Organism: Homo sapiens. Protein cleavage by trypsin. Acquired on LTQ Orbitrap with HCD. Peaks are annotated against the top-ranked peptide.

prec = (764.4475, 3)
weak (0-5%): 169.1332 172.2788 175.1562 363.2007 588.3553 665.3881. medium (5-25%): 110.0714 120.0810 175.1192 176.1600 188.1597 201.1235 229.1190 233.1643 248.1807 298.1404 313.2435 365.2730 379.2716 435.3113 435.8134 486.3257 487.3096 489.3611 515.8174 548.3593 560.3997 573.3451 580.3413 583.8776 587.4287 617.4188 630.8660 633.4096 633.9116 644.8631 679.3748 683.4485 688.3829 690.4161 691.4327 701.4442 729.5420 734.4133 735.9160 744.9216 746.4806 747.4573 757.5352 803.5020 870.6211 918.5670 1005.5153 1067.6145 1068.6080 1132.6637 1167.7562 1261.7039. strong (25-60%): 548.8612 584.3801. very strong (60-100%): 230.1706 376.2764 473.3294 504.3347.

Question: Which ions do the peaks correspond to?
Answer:
m/z 175.12: y1
m/z 230.17: whole tag
m/z 363.20: y3
m/z 379.27: b3++
m/z 515.82: b6++
m/z 580.34: b7++
m/z 587.43: b1
m/z 644.86: b8++
m/z 679.37: b9-H2O++
m/z 688.38: b9++
m/z 690.42: y6
m/z 729.54: a3
m/z 735.92: b10-H2O++
m/z 744.92: b10++
m/z 757.54: b3
m/z 803.50: y7
m/z 1132.66: y10
m/z 1261.70: y11

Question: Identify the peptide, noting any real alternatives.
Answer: {"(tmt)-K(tmt)GLGTDEESILTLLTSR": "99%"}

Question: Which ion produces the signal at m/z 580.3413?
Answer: For m/z 580.3413, the assignment is b7++: the first 7 residues (KGLGTDE), charge 2+.